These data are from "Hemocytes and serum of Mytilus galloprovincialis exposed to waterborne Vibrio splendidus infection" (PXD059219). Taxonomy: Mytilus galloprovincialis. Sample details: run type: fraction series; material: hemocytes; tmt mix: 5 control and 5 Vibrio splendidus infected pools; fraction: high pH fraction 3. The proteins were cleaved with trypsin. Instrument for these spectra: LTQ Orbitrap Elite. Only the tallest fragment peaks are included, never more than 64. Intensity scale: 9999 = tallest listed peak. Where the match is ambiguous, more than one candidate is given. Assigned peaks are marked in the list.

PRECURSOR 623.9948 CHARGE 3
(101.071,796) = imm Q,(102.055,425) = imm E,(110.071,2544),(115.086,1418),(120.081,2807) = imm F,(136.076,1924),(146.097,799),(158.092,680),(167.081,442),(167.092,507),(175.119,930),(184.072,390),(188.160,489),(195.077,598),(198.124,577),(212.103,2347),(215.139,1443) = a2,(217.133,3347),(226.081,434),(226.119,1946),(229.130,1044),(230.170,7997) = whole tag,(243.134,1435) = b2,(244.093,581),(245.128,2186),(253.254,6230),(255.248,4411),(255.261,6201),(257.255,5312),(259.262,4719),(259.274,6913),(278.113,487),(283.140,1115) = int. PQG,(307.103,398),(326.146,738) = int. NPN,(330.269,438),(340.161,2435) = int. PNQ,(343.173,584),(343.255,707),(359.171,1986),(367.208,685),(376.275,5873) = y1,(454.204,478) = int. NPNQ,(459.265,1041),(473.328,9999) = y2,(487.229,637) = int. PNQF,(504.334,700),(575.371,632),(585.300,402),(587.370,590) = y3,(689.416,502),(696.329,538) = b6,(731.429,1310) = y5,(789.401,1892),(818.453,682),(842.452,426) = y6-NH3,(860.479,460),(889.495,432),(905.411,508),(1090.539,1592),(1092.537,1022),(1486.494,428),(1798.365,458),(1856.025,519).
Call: IENPNQFAPQGSNPK(tmt) (probable)
PTMs: a TMT 6/10/11-plex tag on K15; Mass error: +2.2 ppm; Share of listed intensity explained: 35%; Bond coverage: 6 of 14; From protein: Adducin (MGAL_10B092214, A0A8B6HF54); Precursor neutral mass: 1868.963 Da